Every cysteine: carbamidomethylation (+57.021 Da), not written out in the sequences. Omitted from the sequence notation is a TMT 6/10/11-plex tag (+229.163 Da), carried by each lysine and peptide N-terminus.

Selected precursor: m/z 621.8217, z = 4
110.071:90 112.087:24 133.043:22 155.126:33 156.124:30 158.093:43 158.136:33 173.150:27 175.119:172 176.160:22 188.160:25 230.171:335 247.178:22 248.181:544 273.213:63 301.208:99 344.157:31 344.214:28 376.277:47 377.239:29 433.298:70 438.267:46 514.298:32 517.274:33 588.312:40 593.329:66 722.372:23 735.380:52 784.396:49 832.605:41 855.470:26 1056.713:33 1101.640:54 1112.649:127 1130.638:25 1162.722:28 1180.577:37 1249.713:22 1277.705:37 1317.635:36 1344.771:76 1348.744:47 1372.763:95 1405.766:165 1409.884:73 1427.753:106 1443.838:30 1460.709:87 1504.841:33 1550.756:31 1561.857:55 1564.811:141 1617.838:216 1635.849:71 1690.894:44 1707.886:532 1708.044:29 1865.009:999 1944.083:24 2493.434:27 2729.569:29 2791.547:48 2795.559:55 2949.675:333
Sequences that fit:
#1 THTGEKPYVCMECGK: highly likely, 90%
Modifications: only the fixed ones; Monoisotopic mass: 2483.2580 Da; Precursor error: -0.1 ppm; Explained intensity: 17%; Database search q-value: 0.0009; Protein: Zinc finger protein 124 (ZNF124, Q15973); Location: 227-241; Precursor neutral mass: 2483.258 Da; Residues the ladder does not order: T1-K6, P7-Y8, V9-M11
Peak identities:
y1 376.277
y2 433.298
y3 593.329
y4 722.372
b6 1112.649
b8 1372.763
b11(3+) 588.312
a8 1344.771
imm(H) 110.071
imm(C(cam)) 133.043
tag ion 230.171

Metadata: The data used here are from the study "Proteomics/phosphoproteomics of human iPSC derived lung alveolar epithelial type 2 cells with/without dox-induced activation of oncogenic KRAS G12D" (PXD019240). Sample: Homo sapiens. Sample conditions: strain: iPSC line with NKX2-1 GFP and SFTPC tdTomato reporters; material: iPSC-derived alveolar epithelial type 2 cells; genotype: doxycycline-inducible KRAS G12D in AAVS1; extract: whole proteome; tmt mix: doxycycline vs vehicle. The sample was digested using trypsin. The mass spectrometer was Q Exactive HF-X. Charge deconvolution was applied to those fragments whose charge was readable.